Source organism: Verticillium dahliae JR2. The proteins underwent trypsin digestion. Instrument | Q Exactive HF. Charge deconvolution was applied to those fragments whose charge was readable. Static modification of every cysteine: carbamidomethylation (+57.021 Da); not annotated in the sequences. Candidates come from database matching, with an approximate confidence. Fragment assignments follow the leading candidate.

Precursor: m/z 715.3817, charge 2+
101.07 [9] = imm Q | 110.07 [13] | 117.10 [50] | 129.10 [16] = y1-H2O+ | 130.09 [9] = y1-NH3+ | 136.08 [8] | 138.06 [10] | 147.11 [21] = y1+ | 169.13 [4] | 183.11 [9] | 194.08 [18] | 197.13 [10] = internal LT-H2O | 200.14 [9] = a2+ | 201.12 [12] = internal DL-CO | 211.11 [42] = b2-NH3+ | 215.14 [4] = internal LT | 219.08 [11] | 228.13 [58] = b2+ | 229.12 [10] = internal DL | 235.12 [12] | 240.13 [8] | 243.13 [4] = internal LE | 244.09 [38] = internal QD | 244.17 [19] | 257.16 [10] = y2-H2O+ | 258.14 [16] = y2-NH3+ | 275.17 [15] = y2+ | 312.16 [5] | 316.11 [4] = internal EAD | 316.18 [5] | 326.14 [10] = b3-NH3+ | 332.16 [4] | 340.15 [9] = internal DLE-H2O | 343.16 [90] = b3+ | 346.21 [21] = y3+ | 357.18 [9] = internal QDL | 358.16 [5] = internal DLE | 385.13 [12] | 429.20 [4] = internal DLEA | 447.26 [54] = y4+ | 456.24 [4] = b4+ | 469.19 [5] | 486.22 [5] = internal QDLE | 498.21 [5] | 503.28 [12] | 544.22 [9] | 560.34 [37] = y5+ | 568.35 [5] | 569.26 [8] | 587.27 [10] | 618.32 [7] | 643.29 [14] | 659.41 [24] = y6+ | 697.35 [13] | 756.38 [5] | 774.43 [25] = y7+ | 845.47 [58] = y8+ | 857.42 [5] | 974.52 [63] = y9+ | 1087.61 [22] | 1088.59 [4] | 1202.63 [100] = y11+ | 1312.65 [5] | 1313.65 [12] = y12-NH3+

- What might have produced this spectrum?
  VQDLEADVLTAQK (prob. 0.99)

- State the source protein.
  Viral A-type inclusion protein repeat domain-containing protein (BJF96_g9409, A0AA44W9C7), residues 957 to 969; it is shared, with other genes numbering 1.

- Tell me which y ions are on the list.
  y1, y2, y3, y4, y5, y6, y7, y8, y9 and y11.

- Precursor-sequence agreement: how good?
  We calculate m/z 715.3803, so the error is +2.0 ppm.